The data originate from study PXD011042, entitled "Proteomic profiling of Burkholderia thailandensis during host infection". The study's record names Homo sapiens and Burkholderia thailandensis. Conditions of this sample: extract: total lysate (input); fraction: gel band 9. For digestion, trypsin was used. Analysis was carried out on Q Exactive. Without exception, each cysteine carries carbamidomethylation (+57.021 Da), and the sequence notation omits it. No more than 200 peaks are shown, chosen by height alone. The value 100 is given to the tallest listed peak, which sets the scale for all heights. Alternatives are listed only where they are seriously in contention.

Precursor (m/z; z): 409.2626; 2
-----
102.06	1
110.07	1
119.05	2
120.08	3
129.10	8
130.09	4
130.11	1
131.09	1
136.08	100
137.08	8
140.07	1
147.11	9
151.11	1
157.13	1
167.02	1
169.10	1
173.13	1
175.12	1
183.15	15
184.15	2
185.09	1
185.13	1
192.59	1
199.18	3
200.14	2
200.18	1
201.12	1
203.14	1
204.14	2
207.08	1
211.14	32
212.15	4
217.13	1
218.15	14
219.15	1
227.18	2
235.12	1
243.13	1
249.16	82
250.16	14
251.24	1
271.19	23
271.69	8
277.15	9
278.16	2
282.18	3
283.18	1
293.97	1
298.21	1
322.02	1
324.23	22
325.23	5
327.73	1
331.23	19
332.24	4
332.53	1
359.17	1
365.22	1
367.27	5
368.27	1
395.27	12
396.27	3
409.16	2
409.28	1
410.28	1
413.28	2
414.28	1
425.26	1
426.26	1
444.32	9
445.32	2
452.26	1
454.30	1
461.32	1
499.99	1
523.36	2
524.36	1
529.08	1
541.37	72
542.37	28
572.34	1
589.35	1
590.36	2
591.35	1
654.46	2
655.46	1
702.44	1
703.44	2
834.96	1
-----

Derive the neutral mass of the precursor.
By the relation M = (m/z − 1.00728) × 2, M is 816.511 Da.

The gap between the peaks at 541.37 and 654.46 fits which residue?
The two peaks differ by 113.09; this matches leucine or isoleucine (L/I), residue mass 113.08.

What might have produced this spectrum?
YLPLLAK, very strong

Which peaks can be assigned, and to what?
147.11 (y1); 218.15 (y2); 331.23 (y3); 444.32 (y4); 541.37 (y5); 271.19 (y5(2+)); 654.46 (y6); 327.73 (y6(2+)); 277.15 (b2); 129.10 (y1-18); 130.09 (y1-17); 200.14 (y2-18); 201.12 (y2-17); 249.16 (a2); 157.13 (internal-LA-28); 183.15 (internal-LP-28); 185.13 (internal-LA); 199.18 (internal-LL-28); 211.14 (internal-LP); 227.18 (internal-LL); 298.21 (internal-LLA); 324.23 (internal-LPL); 395.27 (internal-PLLA); 136.08 (imm. Y); 130.11 (y1-18 M+1); 131.09 (y1-17 M+1); 137.08 (imm. Y M+1); 184.15 (internal-LP-28 M+1); 200.18 (internal-LL-28 M+1); 212.15 (internal-LP M+1); 219.15 (y2 M+1); 250.16 (a2 M+1); 271.69 (y5(2+) M+1); 278.16 (b2 M+1); 325.23 (internal-LPL M+1); 332.24 (y3 M+1); 396.27 (internal-PLLA M+1); 445.32 (y4 M+1); 542.37 (y5 M+1); 655.46 (y6 M+1)

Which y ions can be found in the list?
y1, y2, y3, y4, y5 and y6.